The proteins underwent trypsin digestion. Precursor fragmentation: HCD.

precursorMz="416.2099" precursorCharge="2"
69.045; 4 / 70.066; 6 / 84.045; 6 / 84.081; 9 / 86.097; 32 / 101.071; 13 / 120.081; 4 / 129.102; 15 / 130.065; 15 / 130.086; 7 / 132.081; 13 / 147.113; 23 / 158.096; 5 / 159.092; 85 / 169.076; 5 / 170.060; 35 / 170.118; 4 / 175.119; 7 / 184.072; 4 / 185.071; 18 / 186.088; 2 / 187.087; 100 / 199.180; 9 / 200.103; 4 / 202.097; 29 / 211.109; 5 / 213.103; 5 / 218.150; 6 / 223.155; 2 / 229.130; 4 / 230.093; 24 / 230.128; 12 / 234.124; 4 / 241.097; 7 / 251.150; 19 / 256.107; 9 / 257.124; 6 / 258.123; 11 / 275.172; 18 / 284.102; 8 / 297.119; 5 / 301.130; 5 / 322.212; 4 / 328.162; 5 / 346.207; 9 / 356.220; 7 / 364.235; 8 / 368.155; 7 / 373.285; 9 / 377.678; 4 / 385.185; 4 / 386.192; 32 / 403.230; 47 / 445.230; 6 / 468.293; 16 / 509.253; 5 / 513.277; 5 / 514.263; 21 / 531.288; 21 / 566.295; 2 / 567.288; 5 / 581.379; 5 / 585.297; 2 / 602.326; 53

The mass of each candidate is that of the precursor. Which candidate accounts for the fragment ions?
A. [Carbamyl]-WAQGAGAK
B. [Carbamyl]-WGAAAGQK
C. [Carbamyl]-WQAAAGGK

The answer is [Carbamyl]-WAQGAGAK, option A.

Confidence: confident, 99%
Fragment matches: 147.113 y1, 218.150 y2, 275.172 y3, 346.207 y4, 403.230 y5, 531.288 y6, 602.326 y7, 230.093 b1, 301.130 b2, 129.102 y1-H2O, 130.086 y1-NH3, 514.263 y6-NH3, 585.297 y7-NH3, 202.097 a1, 186.088 int(GAG), 200.103 int(AGA), 257.124 int(AQG), 328.162 int(AQGA), 84.045 Q-NH3 immonium, 84.081 K-NH3 immonium, 101.071 Q immonium, 159.092 W immonium